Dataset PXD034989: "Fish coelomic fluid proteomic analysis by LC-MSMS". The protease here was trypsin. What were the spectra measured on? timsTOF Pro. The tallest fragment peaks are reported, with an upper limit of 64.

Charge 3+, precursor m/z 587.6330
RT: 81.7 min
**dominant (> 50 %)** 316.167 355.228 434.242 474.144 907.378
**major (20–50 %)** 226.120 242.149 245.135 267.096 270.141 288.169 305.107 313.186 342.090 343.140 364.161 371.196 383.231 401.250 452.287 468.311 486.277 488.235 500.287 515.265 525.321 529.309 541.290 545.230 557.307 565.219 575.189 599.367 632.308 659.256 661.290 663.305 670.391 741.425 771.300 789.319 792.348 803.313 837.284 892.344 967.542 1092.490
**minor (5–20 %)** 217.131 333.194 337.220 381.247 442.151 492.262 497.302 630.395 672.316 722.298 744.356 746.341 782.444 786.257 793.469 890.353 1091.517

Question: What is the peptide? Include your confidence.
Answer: LQIIMAALDENDTWK [very high]

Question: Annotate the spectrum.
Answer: b2 (242.149), y2-NH3 (316.167), y2 (333.194), b3-H2O (337.220), b3 (355.228), y3 (434.242), b4 (468.311), int DEND (474.144), b5 (599.367), y5 (663.305), b6 (670.391), b7 (741.425), y6 (792.348), y7-NH3 (890.353), y7 (907.378), y9 (1091.517)

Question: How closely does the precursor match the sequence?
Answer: The computed m/z is 587.6344; the error is therefore -2.4 ppm.

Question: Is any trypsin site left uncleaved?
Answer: No, none.

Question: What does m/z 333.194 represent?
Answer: The peak at m/z 333.194 is the ion y2, which here means the last 2 residues (WK), charge 1+.

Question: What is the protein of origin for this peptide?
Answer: Phosvitin (A0A8K9UXD9, Oncorhynchus mykiss), residues 1224 to 1238; the same sequence is also encoded elsewhere (other genes: 8).